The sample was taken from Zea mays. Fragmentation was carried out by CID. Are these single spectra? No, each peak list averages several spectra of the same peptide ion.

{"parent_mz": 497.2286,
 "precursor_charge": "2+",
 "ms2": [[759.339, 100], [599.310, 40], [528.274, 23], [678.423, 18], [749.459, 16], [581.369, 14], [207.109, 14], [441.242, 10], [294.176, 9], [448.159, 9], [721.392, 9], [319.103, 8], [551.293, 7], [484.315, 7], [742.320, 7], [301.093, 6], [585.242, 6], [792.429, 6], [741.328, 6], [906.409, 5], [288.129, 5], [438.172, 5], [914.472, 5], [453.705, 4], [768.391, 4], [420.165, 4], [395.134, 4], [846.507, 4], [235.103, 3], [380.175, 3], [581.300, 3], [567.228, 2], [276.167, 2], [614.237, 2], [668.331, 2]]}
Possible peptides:
- SFC(+57.02)ASFFK	high
Modified residues: carbamidomethylation on C3
Theoretical neutral mass: 992.4426 Da
Bond coverage: 6 of 7
Organism: Zea mays
Residues the ladder does not order: F7-K8
Annotation:
- 207.109: a2
- 235.103: b2
- 276.167: y2-H2O
- 294.176: y2
- 301.093: internal C(+57.02)AS-H2O
- 319.103: internal C(+57.02)AS
- 380.175: y6++
- 395.134: b3
- 441.242: y3
- 448.159: b4-H2O
- 453.705: y7++
- 528.274: y4
- 581.300: y5-H2O
- 599.310: y5
- 741.328: y6-H2O
- 742.320: y6-NH3
- 759.339: y6
- 906.409: y7